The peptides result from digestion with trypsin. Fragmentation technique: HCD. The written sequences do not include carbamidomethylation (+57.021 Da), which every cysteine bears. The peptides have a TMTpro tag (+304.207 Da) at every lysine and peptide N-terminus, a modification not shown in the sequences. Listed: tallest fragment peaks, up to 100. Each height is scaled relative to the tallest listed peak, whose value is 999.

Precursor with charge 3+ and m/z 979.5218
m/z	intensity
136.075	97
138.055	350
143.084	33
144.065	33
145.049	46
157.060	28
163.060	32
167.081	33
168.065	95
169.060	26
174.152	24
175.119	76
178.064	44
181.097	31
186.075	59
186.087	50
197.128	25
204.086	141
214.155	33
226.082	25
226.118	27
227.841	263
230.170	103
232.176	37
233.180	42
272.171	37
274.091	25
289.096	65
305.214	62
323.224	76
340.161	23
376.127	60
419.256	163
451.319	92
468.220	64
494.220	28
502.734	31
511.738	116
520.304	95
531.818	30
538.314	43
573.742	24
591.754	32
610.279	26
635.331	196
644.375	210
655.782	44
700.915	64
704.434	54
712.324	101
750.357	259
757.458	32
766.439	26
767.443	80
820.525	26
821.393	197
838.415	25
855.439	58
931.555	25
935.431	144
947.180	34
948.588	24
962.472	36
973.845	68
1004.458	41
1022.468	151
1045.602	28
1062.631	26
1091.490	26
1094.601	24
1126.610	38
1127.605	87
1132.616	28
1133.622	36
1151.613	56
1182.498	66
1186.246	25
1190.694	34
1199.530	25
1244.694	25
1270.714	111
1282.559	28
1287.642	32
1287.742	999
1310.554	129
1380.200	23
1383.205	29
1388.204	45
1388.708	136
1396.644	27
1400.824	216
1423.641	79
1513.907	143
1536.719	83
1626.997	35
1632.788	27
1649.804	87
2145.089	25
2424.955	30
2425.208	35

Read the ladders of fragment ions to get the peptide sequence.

Neutral precursor mass: 2935.544 Da, from m/z 979.5218 at charge 3+.

In the y series, reading runs from the C-terminus and begins at water plus a proton (19.018):
y1 451.319: +432.301 = K(+304.21)
y? 820.525: +369.206 = a stretch of undetermined residues
y? 948.588: +128.063 = Q
y? 1062.631: +114.043 = N
y? 1190.694: +128.063 = Q
y? 1287.742: +97.048 = P
y? 1400.824: +113.082 = L/I
y? 1513.907: +113.083 = L/I
y? 1626.997: +113.090 = L/I
MH+ exceeds the last y ion by 1309.55, corresponding to a stretch of undetermined residues

b series read N-terminus first; origin at a proton (1.007):
b1 419.256: +418.249 = N with the terminal +304.21
b2 520.304: +101.048 = T
b3 635.331: +115.027 = possibly D
b4 750.357: +115.026 = D
b5 821.393: +71.036 = A
b6 935.431: +114.038 = N
b7 1022.468: +87.037 = S
b8 1182.498: +160.030 = C(+57.02)
b9 1310.554: +128.056 = Q
b10 1423.641: +113.087 = L/I
b11 1536.719: +113.078 = L/I
b12 1649.804: +113.085 = L/I

Reading, N- to C-terminus: NT[gap 115.027]DANSCQLLLPQNQ[gap 369.206]K (unresolved stretches are given as masses). Read L as L or I.

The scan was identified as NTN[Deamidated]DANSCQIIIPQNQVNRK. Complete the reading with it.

The gap of 115.027 is N[Deamidated], calculated 115.027.
The gap of 369.206 is VNR, calculated 369.212.
Calculated mass 2935.543 Da; observed 2935.544 Da.

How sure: 0.99
What each peak is: 186.087 = int(AN); 226.118 = int(PQ); 289.096 = int(CQ); 305.214 = intact tag; 340.161 = int(PQN); 376.127 = int(SCQ); 419.256 = b1; 451.319 = y1; 468.220 = int(PQNQ); 520.304 = b2; 531.818 = y6++; 635.331 = b3; 644.375 = y8++; 700.915 = y9++; 704.434 = y3-NH3; 750.357 = b4; 757.458 = y10++; 820.525 = y4; 821.393 = b5; 931.555 = y5-NH3; 935.431 = b6; 948.588 = y5; 973.845 = precursor-NH3+++; 1004.458 = b7-H2O; 1022.468 = b7; 1045.602 = y6-NH3; 1062.631 = y6; 1151.613 = y17++; 1182.498 = b8; 1190.694 = y7; 1270.714 = y8-NH3; 1282.559 = a9; 1287.742 = y8; 1310.554 = b9; 1400.824 = y9; 1423.641 = b10; 1513.907 = y10; 1536.719 = b11; 1626.997 = y11; 1632.788 = b12-NH3; 1649.804 = b12